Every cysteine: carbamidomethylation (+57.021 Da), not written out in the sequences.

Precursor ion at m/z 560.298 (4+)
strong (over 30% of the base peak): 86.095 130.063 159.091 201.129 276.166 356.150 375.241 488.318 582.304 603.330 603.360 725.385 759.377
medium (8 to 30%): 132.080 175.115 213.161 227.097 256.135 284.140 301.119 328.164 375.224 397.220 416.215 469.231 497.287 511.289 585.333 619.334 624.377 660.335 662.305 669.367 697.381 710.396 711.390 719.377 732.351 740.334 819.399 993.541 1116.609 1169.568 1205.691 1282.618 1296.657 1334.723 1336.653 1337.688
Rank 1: IPEELKPWLVEDWDLVTR
Match confidence: almost certain, 99%
Monoisotopic mass: 2237.1732 Da | Source protein: Mortality factor 4-like protein 2 (MORF4L2, Q15014) | Position in protein: 125-142 | Order not shown by the fragments: I1-E4, P7-W8, L9-V10, W13-D14, T17-R18
Annotated peaks: [(86.095, "immonium L/I"), (159.091, "immonium W"), (213.161, "internal LV"), (276.166, "y2"), (284.140, "internal PW"), (375.241, "y3"), (397.220, "internal PWL"), (469.231, "b4"), (488.318, "y4"), (582.304, "b5"), (585.333, "y5-H2O"), (603.360, "b10²⁺"), (710.396, "b6"), (725.385, "b12²⁺"), (993.541, "b8"), (1205.691, "b10"), (1334.723, "b11")]

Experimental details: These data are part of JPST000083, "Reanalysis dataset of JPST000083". The sample was taken from Homo sapiens. Sample details: strain: 414C2 induced pluripotent stem cell line; material: cells. For digestion, trypsin was used. Tandem mass spectra were obtained on TripleTOF 5600.